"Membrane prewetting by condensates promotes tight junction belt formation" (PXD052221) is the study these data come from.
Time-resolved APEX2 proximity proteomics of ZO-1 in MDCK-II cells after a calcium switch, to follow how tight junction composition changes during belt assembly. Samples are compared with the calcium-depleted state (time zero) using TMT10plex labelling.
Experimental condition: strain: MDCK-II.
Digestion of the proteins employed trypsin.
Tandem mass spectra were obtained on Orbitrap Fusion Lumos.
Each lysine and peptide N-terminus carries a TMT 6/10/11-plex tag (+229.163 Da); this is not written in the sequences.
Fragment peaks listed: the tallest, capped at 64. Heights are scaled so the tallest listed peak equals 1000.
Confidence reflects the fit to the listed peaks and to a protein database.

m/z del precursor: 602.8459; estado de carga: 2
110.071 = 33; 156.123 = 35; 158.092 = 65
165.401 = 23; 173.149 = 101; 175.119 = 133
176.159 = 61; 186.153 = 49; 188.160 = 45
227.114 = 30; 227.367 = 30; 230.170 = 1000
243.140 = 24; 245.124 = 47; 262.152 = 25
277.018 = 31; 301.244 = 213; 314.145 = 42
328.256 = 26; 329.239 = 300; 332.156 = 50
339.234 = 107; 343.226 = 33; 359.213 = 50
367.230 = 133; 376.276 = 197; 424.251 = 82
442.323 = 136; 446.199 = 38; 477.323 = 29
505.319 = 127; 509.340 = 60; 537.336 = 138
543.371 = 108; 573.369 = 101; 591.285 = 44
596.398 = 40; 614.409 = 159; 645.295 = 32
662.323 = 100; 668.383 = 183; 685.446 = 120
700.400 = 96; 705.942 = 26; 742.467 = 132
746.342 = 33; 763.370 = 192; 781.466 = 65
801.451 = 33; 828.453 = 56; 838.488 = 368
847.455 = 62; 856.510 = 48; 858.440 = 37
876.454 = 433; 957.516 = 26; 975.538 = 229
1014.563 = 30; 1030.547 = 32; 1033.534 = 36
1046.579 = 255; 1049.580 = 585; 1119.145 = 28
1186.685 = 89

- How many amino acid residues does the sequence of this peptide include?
  A total of 10 residues.

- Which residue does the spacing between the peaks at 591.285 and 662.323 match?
  A residue mass of 71.037, that of alanine (A), matches the observed gap of 71.038.

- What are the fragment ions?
  175.119	y1
262.152	y2
591.285	y6
662.323	y7
763.370	y8
876.454	y9
329.239	b1
442.323	b2
543.371	b3
614.409	b4
685.446	b5
742.467	b6
856.510	b7
158.092	y1-NH3
245.124	y2-NH3
332.156	y3-NH3
446.199	y4-NH3
645.295	y7-NH3
746.342	y8-NH3
858.440	y9-H2O
596.398	b4-H2O
301.244	a1
314.145	int AAGN
230.170	tag ion

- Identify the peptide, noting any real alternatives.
  1) VLTAAGNSSR - 99%